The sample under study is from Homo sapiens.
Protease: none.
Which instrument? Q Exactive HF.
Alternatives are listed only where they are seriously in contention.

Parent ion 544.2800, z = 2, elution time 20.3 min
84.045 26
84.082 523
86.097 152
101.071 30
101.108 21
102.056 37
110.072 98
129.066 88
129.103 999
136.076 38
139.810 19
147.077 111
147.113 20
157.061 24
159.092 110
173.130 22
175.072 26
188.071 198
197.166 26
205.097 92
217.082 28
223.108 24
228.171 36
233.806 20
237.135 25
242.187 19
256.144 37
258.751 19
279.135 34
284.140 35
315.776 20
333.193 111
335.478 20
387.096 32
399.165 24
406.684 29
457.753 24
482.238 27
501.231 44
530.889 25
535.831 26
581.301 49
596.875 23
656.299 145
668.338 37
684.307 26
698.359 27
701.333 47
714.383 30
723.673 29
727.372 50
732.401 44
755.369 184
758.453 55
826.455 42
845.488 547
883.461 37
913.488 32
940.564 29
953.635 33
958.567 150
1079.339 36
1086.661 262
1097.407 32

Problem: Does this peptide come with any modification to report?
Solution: The answer is no.

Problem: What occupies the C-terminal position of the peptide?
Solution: It is tryptophan (W).

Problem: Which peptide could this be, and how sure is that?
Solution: SSSKEHVKW (confidence 99%)

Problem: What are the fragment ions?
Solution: 84.045 is Imm-E-H2O; 84.082 is Imm-K-NH3; 101.108 is Imm-K; 102.056 is Imm-E; 110.072 is Imm-H; 147.077 is a2; 157.061 is b2-H2O; 159.092 is Imm-W; 175.072 is b2; 205.097 is y1; 333.193 is y2; 482.238 is internal-SKEH; 501.231 is b5-H2O; 656.299 is b6; 698.359 is y5; 727.372 is a7; 755.369 is b7; 826.455 is y6; 883.461 is b8; 913.488 is y7

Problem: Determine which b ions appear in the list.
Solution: b2, b6, b7 and b8.

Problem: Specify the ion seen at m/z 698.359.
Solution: The peak at m/z 698.359 is assigned to y5, which represents the last 5 residues (EHVKW), charge 1+.